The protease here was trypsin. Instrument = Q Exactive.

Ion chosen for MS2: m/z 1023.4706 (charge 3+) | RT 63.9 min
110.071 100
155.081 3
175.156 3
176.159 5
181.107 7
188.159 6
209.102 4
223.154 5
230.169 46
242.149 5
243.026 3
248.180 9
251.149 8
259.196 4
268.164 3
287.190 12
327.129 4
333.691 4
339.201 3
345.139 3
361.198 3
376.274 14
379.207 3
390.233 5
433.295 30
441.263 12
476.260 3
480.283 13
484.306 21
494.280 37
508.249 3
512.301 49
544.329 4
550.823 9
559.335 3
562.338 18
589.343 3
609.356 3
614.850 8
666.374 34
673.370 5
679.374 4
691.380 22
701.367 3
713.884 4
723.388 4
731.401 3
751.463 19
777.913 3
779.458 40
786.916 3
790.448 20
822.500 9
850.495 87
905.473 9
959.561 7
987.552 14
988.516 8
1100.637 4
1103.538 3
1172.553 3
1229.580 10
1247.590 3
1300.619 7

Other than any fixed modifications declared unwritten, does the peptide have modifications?
Yes: a TMT 6/10/11-plex tag on the N-terminus, phosphorylation on S13, phosphorylation on T19 and a TMT 6/10/11-plex tag on K25.

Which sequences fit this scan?
(+229.16)-GPGAPGLAHLQES(+79.97)QAGSDT(+79.97)DVEEGK(+229.16)
P(correct): 85%
Competing matches: (+229.16)-GPGAPGLAHLQES(+79.97)QAGS(+79.97)DTDVEEGK(+229.16) [15%]

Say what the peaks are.
110.07: Imm-H, 850.50: b8+, 512.30: b4+, 230.17: whole tag, 779.46: b7+, 494.28: b9++, 666.37: b6+, 433.30: y2+, 691.38: y4+, 484.31: a4+, 790.45: y5+, 751.46: a7+, 562.34: y3+, 987.55: b9+, 376.27: y1+, 287.19: b1+, 441.26: b3+, 905.47: y6+, 822.50: a8+, 550.82: b10++, 988.52: y7-H3PO4+, 614.85: b11++, 251.15: internal-HL, 959.56: a9+, 181.11: internal-AH-CO, 242.15: internal-LQ, 673.37: y4-H2O+, 223.15: internal-HL-CO, 209.10: internal-AH, 1100.64: b10+, 713.88: b13-H3PO4++, 259.20: a1+, 679.37: b12++, 544.33: y3-H2O+, 476.26: internal-PGLAH, 155.08: internal-PG, 1247.59: y10-H3PO4+, 1103.54: y8-H3PO4+, 609.36: b5+, 379.21: internal-HLQ, 268.16: internal-PGL, 777.91: b14-H3PO4++, 508.25: internal-HLQE, 589.34: internal-PGLAHL, 339.20: internal-APGL